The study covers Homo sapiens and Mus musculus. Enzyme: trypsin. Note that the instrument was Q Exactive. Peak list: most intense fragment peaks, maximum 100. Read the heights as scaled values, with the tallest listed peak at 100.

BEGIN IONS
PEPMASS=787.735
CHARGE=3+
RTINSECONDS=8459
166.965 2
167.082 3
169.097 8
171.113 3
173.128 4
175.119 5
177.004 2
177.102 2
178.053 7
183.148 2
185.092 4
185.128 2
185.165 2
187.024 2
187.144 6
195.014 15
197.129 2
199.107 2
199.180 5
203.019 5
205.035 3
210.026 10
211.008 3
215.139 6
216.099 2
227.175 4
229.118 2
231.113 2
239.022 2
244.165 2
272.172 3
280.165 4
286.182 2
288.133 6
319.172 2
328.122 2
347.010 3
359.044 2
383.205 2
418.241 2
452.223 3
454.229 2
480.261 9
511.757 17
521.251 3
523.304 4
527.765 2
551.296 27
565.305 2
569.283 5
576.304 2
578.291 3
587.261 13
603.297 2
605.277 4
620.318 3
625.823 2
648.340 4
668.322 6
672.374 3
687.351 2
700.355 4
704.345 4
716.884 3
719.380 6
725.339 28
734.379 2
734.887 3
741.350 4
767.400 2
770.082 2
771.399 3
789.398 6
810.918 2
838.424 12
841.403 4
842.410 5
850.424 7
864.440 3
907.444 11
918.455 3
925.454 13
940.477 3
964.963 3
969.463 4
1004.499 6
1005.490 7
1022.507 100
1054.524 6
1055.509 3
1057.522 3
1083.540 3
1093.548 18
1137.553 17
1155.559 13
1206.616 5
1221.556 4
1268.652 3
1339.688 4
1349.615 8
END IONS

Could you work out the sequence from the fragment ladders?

For precursor m/z 787.735 and charge 3+: neutral mass 2360.183 Da.

Reading the y ions from the C-terminus, with water plus a proton (19.018) as the start:
y1 175.119: +156.101 = R
y3 319.172: +144.053 = maybe G + S; order not shown
y4 418.241: +99.069 = V
y5 565.305: +147.064 = F
y6 668.322: +103.017 = C
y7 725.339: +57.017 = G
y8 838.424: +113.085 = L/I
y9 925.454: +87.030 = S
y10 1022.507: +97.053 = P
y11 1093.548: +71.041 = A
y12 1206.616: +113.068 = L/I
Delta mass, final y ion to intact peptide (MH+): 1154.57 = unidentified residues

b series, N-terminal end first, starting from the mass of a proton (1.007):
b2 169.097: +168.090 = maybe A + P; order not shown
b4 452.223: +283.126 = maybe P + W; order not shown
b5 551.296: +99.073 = V
b6 648.340: +97.044 = P
b7 719.380: +71.040 = A
b8 850.424: +131.044 = M
b9 907.444: +57.020 = G
b10 1054.524: +147.080 = F
b11 1155.559: +101.035 = T
b12 1268.652: +113.093 = L/I
b13 1339.688: +71.036 = A

Together the steps give [gap 168.090][gap 283.126]VPAMGFTLAPSLGCFV[gap 144.053]R, with each open stretch written as its mass. L = Leu or Ile.

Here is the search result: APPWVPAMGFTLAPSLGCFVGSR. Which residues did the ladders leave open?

Gap 168.090 -> AP (168.090)
Gap 283.126 -> PW (283.132)
Gap 144.053 -> GS (144.053)
Whole peptide: calculated 2360.181 Da, measured 2360.183.

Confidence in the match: 98%
Marked peaks: 167.082 int. PS-H2O | 169.097 b2 | 171.113 int. LG | 175.119 y1 | 185.092 int. PS | 185.128 int. LA | 187.144 int. TL-CO | 197.129 int. VP | 215.139 int. TL | 319.172 y3 | 383.205 int. PWV | 418.241 y4 | 452.223 b4 | 454.229 y9-H2O++ | 480.261 int. PPWV | 511.757 y10++ | 523.304 a5 | 551.296 b5 | 565.305 y5 | 605.277 int. PAMGFT | 648.340 b6 | 668.322 y6 | 719.380 b7 | 725.339 y7 | 838.424 y8 | 850.424 b8 | 907.444 b9 | 925.454 y9 | 1004.499 y10-H2O | 1005.490 y10-NH3 | 1022.507 y10 | 1054.524 b10 | 1093.548 y11 | 1137.553 b11-H2O | 1155.559 b11 | 1206.616 y12 | 1268.652 b12 | 1339.688 b13